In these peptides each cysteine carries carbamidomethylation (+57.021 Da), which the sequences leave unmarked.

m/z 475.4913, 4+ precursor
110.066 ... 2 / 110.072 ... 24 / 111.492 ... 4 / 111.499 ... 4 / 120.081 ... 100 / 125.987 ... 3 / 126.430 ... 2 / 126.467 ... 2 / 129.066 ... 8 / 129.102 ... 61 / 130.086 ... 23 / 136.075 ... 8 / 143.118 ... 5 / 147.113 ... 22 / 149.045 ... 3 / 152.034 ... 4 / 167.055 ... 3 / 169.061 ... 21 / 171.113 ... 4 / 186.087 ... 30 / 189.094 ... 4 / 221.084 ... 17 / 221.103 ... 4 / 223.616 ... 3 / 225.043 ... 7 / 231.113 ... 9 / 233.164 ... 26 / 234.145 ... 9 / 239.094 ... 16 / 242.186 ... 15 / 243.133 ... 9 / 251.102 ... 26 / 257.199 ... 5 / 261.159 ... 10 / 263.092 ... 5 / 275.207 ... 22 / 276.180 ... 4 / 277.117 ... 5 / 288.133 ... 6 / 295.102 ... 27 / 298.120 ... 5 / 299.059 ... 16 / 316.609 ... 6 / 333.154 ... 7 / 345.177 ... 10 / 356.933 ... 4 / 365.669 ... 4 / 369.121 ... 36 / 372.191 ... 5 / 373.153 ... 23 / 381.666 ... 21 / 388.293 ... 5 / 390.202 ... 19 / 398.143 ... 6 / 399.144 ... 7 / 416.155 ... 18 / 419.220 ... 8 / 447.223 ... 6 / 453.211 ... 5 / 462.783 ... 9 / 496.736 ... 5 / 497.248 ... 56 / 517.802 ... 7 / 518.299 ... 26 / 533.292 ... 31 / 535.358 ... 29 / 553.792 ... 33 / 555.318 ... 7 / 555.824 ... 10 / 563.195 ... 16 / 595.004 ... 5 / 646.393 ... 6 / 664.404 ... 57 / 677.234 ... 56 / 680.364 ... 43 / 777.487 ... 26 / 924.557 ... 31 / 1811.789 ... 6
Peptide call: DYHM[Oxidation]NLGQFLEFLKK (99%)
Modified residues: oxidation on M4
Monoisotopic mass: 1897.9397 Da
Error: -1.9 ppm
Matched intensity: 60%
Backbone bonds with an ion: 11 of 14
Species: Homo sapiens
Neutral mass: 1897.936 Da
Identified fragments: {"147.113": "y1", "275.207": "y2", "388.293": "y3", "535.358": "y4", "664.404": "y5", "777.487": "y6", "924.557": "y7", "462.783": "y7++", "555.318": "y9++", "416.155": "b3", "563.195": "b4", "677.234": "b5", "129.102": "y1-H2O", "130.086": "y1-NH3", "257.199": "y2-H2O", "646.393": "y5-H2O", "517.802": "y8-H2O++", "518.299": "y8-NH3++", "398.143": "b3-H2O", "251.102": "a2", "143.118": "internal LG-CO", "171.113": "internal LG", "186.087": "internal GQ", "233.164": "internal FL-CO", "242.186": "internal LK", "243.133": "internal LE", "261.159": "internal FL", "277.117": "internal EF", "333.154": "internal GQF", "372.191": "internal FLE-H2O", "390.202": "internal FLE", "399.144": "internal HM[Oxidation]N", "110.072": "immonium H", "120.081": "immonium F", "136.075": "immonium Y", "555.824": "y9++ M+1"}

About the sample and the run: Derived from Homo sapiens. The experiment used HCD for fragmentation.